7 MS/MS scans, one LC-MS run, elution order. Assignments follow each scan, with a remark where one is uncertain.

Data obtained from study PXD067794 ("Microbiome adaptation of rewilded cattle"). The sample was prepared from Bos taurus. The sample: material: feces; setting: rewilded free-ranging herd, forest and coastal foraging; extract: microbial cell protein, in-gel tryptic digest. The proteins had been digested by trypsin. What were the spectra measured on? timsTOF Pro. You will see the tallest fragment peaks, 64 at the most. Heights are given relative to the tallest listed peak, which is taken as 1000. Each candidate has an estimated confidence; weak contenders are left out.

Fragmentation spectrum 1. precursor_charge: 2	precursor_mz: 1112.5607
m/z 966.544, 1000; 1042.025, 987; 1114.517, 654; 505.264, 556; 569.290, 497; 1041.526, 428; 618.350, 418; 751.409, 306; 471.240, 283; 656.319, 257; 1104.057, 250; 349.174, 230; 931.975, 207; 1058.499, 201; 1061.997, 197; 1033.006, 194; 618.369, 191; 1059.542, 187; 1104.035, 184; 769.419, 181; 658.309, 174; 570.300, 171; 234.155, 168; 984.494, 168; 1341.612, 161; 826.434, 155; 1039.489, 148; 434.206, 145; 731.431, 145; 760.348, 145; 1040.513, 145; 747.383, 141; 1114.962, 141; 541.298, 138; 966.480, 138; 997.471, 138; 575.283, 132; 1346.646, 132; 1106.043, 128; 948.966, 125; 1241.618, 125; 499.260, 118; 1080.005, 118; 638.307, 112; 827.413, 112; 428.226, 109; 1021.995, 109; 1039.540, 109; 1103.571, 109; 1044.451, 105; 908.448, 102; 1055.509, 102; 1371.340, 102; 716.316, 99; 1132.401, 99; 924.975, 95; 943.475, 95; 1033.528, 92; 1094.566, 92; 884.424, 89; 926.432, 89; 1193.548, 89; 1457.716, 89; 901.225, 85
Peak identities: 349.17 [y3 +DSK], 505.26 [y5 +GV], 618.35 [y6 +L], 731.43 [y7 +I], 1041.53 [y20 2+], 569.29 [b6], 656.32 [b7 +S], 769.42 [b8 +L], 826.43 [b9 +G], 984.49 [b11 +SA], 1346.65 [b14 +YQA], 1059.54 [y10-H2O], 1033.01 [y20-NH3 2+], 638.31 [b7-H2O], 751.41 [b8-H2O], 966.48 [b11-H2O], 541.30 [a6], 1103.57 [p-H2O 2+], 1104.06 [p-NH3 2+], 434.21 [int. AYQA], 1042.03 [y20 2+ iso1]
Top hit: AAPTEVSLGSAYQAM[Oxidation]ILGVDSK
Reliability: 0.99
Could also be: none
Mods: oxidation on M15
Backbone bonds with an ion: 11 of 21
Taxon: Bos taurus
Order not fixed by the main ion series: P3-V6, S10-A11, Y12-A14, G18-V19, D20-K22

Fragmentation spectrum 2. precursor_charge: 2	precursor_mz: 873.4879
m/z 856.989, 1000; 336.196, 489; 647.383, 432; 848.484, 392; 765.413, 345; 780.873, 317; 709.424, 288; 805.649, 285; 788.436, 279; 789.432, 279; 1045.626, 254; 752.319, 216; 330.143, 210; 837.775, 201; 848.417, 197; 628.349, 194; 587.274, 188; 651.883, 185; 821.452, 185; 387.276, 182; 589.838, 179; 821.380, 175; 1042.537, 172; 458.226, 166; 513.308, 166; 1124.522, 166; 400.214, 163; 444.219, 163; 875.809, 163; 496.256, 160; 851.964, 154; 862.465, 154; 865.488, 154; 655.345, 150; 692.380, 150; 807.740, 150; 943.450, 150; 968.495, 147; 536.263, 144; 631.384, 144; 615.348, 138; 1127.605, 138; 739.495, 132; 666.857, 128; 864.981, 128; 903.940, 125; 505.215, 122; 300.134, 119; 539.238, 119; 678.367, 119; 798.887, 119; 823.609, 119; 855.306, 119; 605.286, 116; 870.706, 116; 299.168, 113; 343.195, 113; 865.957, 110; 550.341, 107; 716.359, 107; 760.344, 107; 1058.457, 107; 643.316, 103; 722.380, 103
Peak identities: 631.38 [y5], 1045.63 [y9], 651.88 [y11 2+ +EK], 788.44 [y14 2+ +GTD], 864.98 [p-NH3 2+], 865.49 [p-NH3 2+ iso1]
Top hit: GIGTDEKTLISILTER
Reliability: 0.90
Could also be: none
Mods: none
Backbone bonds with an ion: 4 of 15
Taxon: Bos taurus
Order not fixed by the main ion series: G1-I2, G3-D5, E6-K7, T8-S11, I12-R16

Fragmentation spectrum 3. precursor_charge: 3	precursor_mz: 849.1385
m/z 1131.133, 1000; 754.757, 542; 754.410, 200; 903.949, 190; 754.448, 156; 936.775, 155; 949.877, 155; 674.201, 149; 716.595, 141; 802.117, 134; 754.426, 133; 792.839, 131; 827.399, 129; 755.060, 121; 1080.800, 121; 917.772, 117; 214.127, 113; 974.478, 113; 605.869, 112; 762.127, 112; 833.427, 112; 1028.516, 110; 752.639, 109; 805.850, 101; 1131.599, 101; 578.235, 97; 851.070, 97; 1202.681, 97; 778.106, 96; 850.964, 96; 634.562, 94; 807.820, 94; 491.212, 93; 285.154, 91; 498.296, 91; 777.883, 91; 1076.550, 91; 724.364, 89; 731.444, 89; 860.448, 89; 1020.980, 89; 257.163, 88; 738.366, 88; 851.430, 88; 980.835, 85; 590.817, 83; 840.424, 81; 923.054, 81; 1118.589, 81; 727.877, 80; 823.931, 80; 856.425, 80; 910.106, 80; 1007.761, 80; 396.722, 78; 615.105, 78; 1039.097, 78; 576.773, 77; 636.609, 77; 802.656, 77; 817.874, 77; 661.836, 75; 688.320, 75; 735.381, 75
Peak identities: 605.87 [y10 2+], 1039.10 [y17 2+], 1131.13 [y19 2+ +PS], 778.11 [y20 3+ +A], 285.15 [b4], 257.16 [y4-H2O 2+]
Top hit: AAAAPSSFQLLYDLKLPVEDKIR
Reliability: 0.60
Could also be: other - 0.40

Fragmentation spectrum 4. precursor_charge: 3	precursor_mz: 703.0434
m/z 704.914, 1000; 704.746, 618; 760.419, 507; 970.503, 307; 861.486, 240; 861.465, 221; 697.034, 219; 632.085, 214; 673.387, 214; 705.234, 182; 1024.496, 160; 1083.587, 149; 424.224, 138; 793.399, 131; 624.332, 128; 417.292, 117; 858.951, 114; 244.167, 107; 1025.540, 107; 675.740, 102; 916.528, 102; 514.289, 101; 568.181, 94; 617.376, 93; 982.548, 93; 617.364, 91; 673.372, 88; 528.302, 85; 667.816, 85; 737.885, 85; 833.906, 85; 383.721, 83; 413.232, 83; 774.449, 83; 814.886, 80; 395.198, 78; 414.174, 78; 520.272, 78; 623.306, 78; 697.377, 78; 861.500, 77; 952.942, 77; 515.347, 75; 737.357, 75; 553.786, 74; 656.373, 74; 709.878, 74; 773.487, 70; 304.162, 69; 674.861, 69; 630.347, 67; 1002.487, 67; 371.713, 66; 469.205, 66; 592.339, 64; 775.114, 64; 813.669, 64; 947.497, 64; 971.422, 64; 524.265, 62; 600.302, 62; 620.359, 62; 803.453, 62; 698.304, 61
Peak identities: 244.17 [y2 +PK], 673.39 [y7], 760.42 [y8 +S], 861.47 [y9 +T], 1025.54 [y18 2+], 304.16 [b3 +GFV], 970.50 [b8], 1083.59 [b9 +I], 697.03 [p-H2O 3+], 424.22 [int. LFY]
Top hit: GFVDKLFYIYTSGTTGLPK
Reliability: 0.90
Could also be: none
Mods: none
Backbone bonds with an ion: 8 of 18
Taxon: Bos taurus
Order not fixed by the main ion series: F2-V3, D4-Y8, G13-L17, P18-K19

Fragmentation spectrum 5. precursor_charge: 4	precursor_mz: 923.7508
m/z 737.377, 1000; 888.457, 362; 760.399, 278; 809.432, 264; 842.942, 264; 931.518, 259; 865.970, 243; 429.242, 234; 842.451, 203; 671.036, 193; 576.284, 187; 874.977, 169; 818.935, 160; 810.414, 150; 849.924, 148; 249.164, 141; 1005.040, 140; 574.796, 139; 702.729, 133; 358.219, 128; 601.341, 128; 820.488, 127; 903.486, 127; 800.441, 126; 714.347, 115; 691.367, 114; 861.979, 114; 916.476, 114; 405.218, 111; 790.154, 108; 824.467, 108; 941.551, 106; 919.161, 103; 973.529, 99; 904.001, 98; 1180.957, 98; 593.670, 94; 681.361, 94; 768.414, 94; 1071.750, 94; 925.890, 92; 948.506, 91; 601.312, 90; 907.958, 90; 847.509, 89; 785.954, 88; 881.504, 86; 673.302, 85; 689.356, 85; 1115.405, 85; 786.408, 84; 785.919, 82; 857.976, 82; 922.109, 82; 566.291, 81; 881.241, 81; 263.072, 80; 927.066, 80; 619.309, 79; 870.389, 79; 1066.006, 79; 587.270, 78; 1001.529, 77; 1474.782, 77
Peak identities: 429.24 [y4], 576.28 [y5 +M[Oxidation]], 689.36 [y6 +I], 760.40 [y7 +A], 888.46 [y8 +Q], 1001.53 [y9 +L], 574.80 [y10 2+ +M[Oxidation]], 737.38 [y13 2+ +PID], 842.45 [y15 2+ +PL], 405.22 [b3 +YLQ], 874.98 [b16 2+], 931.52 [b17 2+ +I], 1005.04 [b18 2+ +F], 824.47 [y8-CH4SO], 566.29 [y10-NH3 2+], 601.34 [b5-H2O], 809.43 [b15-H2O 2+], 865.97 [b16-H2O 2+], 249.16 [a2], 263.07 [int. DM[Oxidation]], 714.35 [int. PIDM[Oxidation]LQ]
Top hit: YLQTLTTIAAEKNSTIIFPLPIDM[Oxidation]LQAIM[Oxidation]GPKQ
Reliability: 0.90
Could also be: none
Mods: oxidation on M24 and oxidation on M29
Backbone bonds with an ion: 12 of 32
Taxon: Bos taurus
Order not fixed by the main ion series: Y1-Q3, T4-I16, P19-L20, P21-D23, G30-Q33

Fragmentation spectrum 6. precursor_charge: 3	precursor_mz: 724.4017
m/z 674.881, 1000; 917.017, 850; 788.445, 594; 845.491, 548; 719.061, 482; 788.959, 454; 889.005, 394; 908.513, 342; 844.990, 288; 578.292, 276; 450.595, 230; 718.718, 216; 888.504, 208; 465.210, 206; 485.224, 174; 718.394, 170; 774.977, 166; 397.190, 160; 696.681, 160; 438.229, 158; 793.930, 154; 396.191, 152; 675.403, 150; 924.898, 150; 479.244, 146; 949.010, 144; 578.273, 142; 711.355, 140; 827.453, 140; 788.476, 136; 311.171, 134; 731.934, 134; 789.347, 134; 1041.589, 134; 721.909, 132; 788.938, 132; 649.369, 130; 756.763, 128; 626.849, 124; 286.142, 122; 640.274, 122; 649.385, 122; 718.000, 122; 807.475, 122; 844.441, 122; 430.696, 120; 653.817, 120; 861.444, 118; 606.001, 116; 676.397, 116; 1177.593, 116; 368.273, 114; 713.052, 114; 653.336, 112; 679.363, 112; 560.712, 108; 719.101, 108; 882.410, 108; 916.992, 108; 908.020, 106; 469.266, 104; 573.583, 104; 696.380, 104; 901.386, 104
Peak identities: 674.88 [y12 2+], 788.45 [y14 2+ +NI], 844.99 [y15 2+ +I], 888.50 [y16 2+ +S], 917.02 [y17 2+ +G], 396.19 [b5], 465.21 [b6-H2O], 578.29 [b7-H2O], 718.39 [p-H2O 3+], 718.72 [p-NH3 3+], 845.49 [y15 2+ iso1], 889.01 [y16 2+ iso1]
Top hit: [Gln->pyro-Glu]-QGGLGSINIPLLADLNHQISK
Reliability: 0.90
Could also be: none
Mods: cyclisation to pyroglutamate on the N-terminus
Backbone bonds with an ion: 5 of 20
Taxon: Bos taurus
Order not fixed by the main ion series: Q1-L4, N8-I9, P10-K21

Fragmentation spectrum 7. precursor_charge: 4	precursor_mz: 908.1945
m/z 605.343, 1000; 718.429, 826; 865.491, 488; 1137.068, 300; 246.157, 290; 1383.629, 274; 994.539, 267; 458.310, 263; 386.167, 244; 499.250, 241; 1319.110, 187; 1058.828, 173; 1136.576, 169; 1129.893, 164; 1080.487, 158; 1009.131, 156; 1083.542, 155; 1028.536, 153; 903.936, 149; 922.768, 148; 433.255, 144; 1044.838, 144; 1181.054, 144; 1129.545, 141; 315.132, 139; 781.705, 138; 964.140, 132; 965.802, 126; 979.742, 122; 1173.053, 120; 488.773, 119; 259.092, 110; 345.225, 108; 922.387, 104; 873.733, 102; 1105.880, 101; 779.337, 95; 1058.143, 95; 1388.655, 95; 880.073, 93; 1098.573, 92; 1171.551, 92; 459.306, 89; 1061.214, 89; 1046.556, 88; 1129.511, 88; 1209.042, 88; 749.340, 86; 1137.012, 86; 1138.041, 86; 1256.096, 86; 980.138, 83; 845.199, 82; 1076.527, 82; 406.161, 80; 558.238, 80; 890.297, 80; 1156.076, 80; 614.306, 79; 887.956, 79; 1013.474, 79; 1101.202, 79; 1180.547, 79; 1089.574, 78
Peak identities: 246.16 [y2 +AR], 345.23 [y3 +V], 458.31 [y4 +L], 605.34 [y5 +M[Oxidation]], 718.43 [y6 +I], 865.49 [y7 +F], 433.26 [y7 2+], 994.54 [y8 +E], 1105.88 [y28 3+], 1129.55 [y29 3+ +A], 315.13 [b3 +NEA], 386.17 [b4 +A], 499.25 [b5 +I], 1080.49 [b19 2+], 1137.01 [b20 2+ +L], 1180.55 [b21 2+ +S], 488.77 [y8-H2O 2+], 1171.55 [b21-H2O 2+], 903.94 [p-NH3 4+], 259.09 [int. EE], 406.16 [int. FEE], 1181.05 [b21 2+ iso1]
Top hit: NEAAINEIM[Oxidation]EDLDTNVDKQLSFEEFIM[Oxidation]LVAR
Reliability: 0.90
Could also be: none
Mods: oxidation on M9 and oxidation on M27
Backbone bonds with an ion: 14 of 30
Taxon: Bos taurus
Order not fixed by the main ion series: N1-E2, N6-Q19, F22-E23, A30-R31